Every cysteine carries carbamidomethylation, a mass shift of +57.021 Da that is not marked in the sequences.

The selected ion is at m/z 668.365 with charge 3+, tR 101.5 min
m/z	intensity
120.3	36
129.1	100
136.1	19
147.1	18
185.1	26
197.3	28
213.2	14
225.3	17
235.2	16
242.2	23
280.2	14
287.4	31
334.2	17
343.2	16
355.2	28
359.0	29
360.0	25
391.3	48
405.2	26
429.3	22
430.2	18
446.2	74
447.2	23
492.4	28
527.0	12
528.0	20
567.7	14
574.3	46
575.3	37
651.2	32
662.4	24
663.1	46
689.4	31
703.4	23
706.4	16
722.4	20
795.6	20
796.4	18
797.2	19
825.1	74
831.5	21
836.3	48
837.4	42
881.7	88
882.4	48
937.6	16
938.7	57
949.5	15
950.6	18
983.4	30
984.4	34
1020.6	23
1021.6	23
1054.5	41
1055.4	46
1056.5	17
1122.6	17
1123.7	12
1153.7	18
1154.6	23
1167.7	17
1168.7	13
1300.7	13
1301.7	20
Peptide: KLLGYQFVAFFDKPSSR
How sure: 99%
Calculated monoisotopic mass: 2002.0676 Da; Intensity explained: 42%; Protein: Vitellogenin 2 (vtg2, Q1MTC4); Position in protein: 1181-1197; Neutral mass: 2002.073 Da
Ion assignments:
120.3	36	none
129.1	100	none
136.1	19	Y immonium
147.1	18	none
185.1	26	none
197.3	28	none
213.2	14	none
225.3	17	none
235.2	16	none
242.2	23	b2
280.2	14	none
287.4	31	none
334.2	17	none
343.2	16	none
355.2	28	b3
359.0	29	none
360.0	25	none
391.3	48	none
405.2	26	none
429.3	22	none
430.2	18	none
446.2	74	y4
447.2	23	y4 isotope
492.4	28	y8++
527.0	12	none
528.0	20	y9++
567.7	14	none
574.3	46	y5
575.3	37	none
651.2	32	y11++
662.4	24	precursor-H2O+++
663.1	46	none
689.4	31	y6
703.4	23	b6
706.4	16	none
722.4	20	none
795.6	20	none
796.4	18	y13++
797.2	19	none
825.1	74	y14++
831.5	21	none
836.3	48	y7
837.4	42	none
881.7	88	y15++
882.4	48	none
937.6	16	none
938.7	57	none
949.5	15	b8
950.6	18	none
983.4	30	y8
984.4	34	none
1020.6	23	b9
1021.6	23	none
1054.5	41	y9
1055.4	46	none
1056.5	17	none
1122.6	17	none
1123.7	12	none
1153.7	18	y10
1154.6	23	none
1167.7	17	b10
1168.7	13	b10 isotope
1300.7	13	y11
1301.7	20	none

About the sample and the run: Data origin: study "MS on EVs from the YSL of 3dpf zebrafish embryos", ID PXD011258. Organism: Danio rerio. The protease used was trypsin. Recorded with HCD fragmentation (instrument: LTQ Orbitrap). MS2 resolution: low (0.5 m/z tolerance).